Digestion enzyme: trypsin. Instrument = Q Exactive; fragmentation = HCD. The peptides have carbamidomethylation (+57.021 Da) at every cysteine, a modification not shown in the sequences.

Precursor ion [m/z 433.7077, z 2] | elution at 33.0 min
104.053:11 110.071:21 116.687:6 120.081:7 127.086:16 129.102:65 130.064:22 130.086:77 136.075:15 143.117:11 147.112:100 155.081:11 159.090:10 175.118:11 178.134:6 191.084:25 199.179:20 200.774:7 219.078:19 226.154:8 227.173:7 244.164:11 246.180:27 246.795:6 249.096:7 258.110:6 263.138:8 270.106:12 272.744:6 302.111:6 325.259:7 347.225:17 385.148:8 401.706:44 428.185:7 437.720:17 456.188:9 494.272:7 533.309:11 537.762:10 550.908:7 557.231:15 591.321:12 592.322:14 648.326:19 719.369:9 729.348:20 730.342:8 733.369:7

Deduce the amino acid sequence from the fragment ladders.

Precursor (2+) at m/z 433.7077: neutral mass 865.401 Da.

For the y series, read from the C-terminus and start from water plus a proton (19.018):
y1 147.112: +128.094 = K
y2 246.180: +99.068 = V
y3 347.225: +101.045 = T
y4 533.309: +186.084 = W
y5 648.326: +115.017 = D
y6 719.369: +71.043 = A
From the last y ion to the intact peptide (MH+): 147.04 = M(+15.99)

It matches M(+15.99)ADWTVK, which is 865.400 Da by calculation.

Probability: 99%
Peak labels: 104.053: imm. M; 129.102: y1-H2O; 130.086: y1-NH3; 147.112: y1; 155.081: b2-CH4SO; 159.090: imm. W; 191.084: a2; 219.078: b2; 246.180: y2; 270.106: b3-CH4SO; 302.111: internal-DW; 347.225: y3; 401.706: p-CH4SO^2; 456.188: b4-CH4SO; 533.309: y4; 557.231: b5-CH4SO; 648.326: y5; 719.369: y6